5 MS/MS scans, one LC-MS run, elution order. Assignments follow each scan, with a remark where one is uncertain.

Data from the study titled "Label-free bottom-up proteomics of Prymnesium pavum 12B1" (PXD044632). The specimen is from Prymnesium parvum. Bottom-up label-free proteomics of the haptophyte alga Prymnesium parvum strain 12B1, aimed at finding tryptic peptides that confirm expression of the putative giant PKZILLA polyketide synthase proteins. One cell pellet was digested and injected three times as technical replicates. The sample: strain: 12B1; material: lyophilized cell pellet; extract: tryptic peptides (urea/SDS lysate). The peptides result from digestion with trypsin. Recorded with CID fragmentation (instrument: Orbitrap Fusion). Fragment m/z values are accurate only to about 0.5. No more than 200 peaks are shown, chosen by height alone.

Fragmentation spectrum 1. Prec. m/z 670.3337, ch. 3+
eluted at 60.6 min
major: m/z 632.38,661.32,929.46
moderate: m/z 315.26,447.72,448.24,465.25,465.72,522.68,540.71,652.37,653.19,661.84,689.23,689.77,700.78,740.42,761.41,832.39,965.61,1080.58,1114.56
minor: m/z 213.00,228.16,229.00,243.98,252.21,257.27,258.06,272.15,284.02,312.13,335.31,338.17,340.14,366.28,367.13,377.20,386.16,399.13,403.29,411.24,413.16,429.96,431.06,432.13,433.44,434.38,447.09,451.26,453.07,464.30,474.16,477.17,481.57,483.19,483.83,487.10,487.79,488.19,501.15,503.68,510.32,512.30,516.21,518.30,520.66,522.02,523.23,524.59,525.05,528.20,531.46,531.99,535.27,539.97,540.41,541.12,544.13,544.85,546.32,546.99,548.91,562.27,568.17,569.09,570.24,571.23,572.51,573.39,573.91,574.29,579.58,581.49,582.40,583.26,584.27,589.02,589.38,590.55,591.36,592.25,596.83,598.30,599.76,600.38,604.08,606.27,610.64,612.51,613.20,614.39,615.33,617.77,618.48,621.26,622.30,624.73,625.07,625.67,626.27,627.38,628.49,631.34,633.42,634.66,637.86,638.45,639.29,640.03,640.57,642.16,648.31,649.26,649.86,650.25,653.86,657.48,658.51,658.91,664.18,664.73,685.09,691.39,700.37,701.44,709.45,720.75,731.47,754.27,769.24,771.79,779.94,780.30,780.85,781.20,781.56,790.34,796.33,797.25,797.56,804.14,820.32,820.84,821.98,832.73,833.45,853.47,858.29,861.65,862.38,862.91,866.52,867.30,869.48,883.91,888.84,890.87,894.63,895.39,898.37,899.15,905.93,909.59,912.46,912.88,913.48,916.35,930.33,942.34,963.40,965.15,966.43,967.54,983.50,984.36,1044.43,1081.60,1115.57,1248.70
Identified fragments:
335.31,y3
535.27,y5
632.38,y6
761.41,y7
832.39,y8
929.46,y9
465.25,y9++
1044.43,y10
522.68,y10++
228.16,b2
464.30,b4
866.52,b8
965.61,b9
1080.58,b10
540.71,b10++
1248.70,b12
689.23,b13++
633.42,y6 13C
930.33,y9 13C
966.43,b9 13C
1081.60,b10 13C
Interpretation: VQVHPTGFVDPAEPEASTK (fairly high, 90%)
Observed mass: 2007.979 Da; Stretches of unproven order: V1-Q2, V3-H4, P5-F8, E15-A16, S17-K19

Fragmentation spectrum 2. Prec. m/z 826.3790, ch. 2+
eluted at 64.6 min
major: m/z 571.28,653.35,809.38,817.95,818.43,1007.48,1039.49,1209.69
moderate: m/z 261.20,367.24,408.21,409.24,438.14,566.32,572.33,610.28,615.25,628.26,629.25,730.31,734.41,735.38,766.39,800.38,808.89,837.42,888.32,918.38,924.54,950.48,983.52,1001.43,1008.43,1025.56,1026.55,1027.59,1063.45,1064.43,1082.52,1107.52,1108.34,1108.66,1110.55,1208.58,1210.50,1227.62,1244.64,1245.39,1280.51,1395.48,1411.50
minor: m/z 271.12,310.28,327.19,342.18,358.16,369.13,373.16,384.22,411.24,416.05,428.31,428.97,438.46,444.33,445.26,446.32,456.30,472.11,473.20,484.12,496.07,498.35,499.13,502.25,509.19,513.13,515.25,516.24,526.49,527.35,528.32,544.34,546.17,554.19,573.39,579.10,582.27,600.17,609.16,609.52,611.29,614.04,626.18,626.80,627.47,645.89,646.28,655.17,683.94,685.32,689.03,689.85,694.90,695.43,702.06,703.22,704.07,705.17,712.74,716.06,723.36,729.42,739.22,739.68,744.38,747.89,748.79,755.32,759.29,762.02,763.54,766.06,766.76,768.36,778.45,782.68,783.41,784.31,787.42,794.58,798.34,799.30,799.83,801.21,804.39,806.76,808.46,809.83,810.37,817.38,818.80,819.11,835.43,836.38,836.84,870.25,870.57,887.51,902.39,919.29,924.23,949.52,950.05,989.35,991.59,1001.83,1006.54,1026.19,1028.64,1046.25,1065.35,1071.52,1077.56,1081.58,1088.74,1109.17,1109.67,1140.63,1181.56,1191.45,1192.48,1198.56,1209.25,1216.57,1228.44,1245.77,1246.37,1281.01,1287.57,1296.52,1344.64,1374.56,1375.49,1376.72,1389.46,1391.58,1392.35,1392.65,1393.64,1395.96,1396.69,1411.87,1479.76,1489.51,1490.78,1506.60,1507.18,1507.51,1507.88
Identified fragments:
261.20,y2
408.21,y3
571.28,y4
734.41,y5
835.43,y6
949.52,y7
1006.54,y8
1107.52,y9
1208.58,y10
373.16,b4
444.33,b5
646.28,b7
703.22,b8
918.38,b10
1081.58,b11
1244.64,b12
1391.58,b13
527.35,b6-H2O
628.26,b7-H2O
685.32,b8-H2O
800.38,b9-NH3
1063.45,b11-H2O
1064.43,b11-NH3
1227.62,b12-NH3
1374.56,b13-NH3
629.25,b7-H2O 13C
704.07,b8 13C
801.21,b9-NH3 13C
1065.35,b11-NH3 13C
1228.44,b12-NH3 13C
1375.49,b13-NH3 13C
Interpretation: SAVDATTGNTYYFNK (high, 99%)
Observed mass: 1650.743 Da; Stretches of unproven order: S1-D4, N14-K15

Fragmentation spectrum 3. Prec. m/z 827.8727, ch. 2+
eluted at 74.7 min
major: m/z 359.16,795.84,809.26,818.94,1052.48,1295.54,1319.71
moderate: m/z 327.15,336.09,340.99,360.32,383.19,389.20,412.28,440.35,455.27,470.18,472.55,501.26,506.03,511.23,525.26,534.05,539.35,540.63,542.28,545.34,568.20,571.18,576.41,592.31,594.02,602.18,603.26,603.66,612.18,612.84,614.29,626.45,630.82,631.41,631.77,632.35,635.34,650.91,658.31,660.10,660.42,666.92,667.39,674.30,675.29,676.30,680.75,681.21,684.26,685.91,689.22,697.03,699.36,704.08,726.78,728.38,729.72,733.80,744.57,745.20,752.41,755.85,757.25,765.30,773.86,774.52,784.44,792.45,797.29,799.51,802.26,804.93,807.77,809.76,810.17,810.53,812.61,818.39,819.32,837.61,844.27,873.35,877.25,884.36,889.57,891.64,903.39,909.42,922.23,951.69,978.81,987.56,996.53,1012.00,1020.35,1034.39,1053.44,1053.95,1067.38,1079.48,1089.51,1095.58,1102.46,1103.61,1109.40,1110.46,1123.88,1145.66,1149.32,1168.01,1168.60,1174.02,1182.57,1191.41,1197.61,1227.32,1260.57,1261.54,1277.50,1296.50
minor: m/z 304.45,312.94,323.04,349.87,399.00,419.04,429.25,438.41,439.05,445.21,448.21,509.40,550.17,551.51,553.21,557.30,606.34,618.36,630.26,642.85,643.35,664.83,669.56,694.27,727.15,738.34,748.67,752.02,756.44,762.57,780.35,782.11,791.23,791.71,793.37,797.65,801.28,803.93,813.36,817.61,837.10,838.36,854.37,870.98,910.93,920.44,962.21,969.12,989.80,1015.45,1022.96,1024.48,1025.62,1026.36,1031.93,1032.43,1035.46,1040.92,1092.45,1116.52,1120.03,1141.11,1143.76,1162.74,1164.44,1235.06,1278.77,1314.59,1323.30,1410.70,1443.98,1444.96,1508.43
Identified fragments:
448.21,y4
576.41,y5
1052.48,y9
1319.71,y12
336.09,b3
1079.48,b10
801.28,b8-H2O
818.94,parent-H2O++
1053.44,y9 13C
Interpretation: GMM[Oxidation]PGITDM[Oxidation]LQDVSK (medium, 75%); or GM[Oxidation]MPGITDM[Oxidation]LQDVSK (very low, 10%); or NETLEASGSYGWPSR isolated at M+1 (very low, 5%)
Observed mass: 1653.731 Da

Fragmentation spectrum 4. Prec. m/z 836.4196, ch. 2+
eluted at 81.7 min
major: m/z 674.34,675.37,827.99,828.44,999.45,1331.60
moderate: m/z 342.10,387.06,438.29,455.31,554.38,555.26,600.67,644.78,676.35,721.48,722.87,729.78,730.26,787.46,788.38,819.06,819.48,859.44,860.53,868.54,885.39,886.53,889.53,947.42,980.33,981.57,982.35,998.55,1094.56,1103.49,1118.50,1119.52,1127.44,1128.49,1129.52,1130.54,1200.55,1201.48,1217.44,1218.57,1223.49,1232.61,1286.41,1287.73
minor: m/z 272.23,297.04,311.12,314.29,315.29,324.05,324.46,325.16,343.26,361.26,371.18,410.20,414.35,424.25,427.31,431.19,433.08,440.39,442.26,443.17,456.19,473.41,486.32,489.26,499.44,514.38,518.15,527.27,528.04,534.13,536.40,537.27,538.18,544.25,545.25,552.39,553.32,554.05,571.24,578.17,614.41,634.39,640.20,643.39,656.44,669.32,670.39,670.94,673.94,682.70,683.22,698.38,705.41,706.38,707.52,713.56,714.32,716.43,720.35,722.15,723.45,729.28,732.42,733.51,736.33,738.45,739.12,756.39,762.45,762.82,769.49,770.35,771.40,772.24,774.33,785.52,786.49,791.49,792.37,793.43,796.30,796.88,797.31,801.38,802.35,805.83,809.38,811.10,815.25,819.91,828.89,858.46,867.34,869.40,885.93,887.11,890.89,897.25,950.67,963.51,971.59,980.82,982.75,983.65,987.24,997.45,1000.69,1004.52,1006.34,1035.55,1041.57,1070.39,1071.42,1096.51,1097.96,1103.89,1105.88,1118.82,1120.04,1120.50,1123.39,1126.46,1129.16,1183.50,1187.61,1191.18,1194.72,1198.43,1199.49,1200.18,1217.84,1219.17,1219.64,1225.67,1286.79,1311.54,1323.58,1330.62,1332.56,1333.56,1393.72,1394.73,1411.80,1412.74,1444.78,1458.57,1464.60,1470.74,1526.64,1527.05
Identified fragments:
361.26,y3
674.34,y6
787.46,y7
1118.50,y10
1330.62,y12
342.10,b4
455.31,b5
554.38,b6
669.32,b7
885.39,b9
998.55,b10
769.49,y7-H2O
1200.55,y11-NH3
1411.80,y13-H2O
438.29,b5-NH3
536.40,b6-H2O
537.27,b6-NH3
981.57,b10-NH3
1393.72,b14-NH3
314.29,a4
427.31,a5
538.18,b6-NH3 13C
1201.48,y11-NH3 13C
Interpretation: GANVLVDDTLPSEVDK (fairly high, 90%)
Observed mass: 1670.825 Da; Stretches of unproven order: G1-V4, D8-T9, P11-E13, V14-K16

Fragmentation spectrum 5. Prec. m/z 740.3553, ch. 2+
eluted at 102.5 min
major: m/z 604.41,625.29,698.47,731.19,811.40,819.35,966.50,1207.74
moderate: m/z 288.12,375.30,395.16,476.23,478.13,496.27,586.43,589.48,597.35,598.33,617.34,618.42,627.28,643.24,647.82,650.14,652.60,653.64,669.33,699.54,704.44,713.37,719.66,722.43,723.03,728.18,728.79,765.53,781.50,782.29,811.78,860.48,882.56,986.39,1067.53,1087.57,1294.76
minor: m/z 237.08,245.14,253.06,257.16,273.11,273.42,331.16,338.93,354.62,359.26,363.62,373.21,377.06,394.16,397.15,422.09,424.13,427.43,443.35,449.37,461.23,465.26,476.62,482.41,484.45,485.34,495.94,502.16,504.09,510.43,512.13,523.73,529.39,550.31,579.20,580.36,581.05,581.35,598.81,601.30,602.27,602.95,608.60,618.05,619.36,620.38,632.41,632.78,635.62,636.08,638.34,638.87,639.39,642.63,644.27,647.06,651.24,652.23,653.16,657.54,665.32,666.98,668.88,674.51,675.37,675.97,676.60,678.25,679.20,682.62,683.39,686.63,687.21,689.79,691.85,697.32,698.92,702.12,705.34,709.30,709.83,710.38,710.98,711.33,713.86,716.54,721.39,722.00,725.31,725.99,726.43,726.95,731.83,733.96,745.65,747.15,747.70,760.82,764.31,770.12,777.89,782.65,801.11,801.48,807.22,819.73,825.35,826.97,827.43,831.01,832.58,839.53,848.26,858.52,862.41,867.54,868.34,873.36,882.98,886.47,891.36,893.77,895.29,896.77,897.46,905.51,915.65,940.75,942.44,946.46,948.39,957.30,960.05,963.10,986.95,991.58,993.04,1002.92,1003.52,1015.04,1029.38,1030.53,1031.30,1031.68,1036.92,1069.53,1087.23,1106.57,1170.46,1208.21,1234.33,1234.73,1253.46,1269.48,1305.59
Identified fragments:
375.30,y3
476.23,y4
589.48,y5
704.44,y6
819.35,y7
966.50,y8
1067.53,y9
627.28,y10++
891.36,b7
1305.59,b11
801.48,y7-H2O
395.16,b3-H2O
496.27,b4-H2O
643.24,b5-H2O
873.36,b7-H2O
986.39,b8-H2O
1087.57,b9-H2O
731.19,parent-H2O++
644.27,b5-H2O 13C
705.34,y6 13C
Interpretation: EPWTFDDLTTVR (high, 99%)
Observed mass: 1478.696 Da; Stretches of unproven order: E1-P2, T10-V11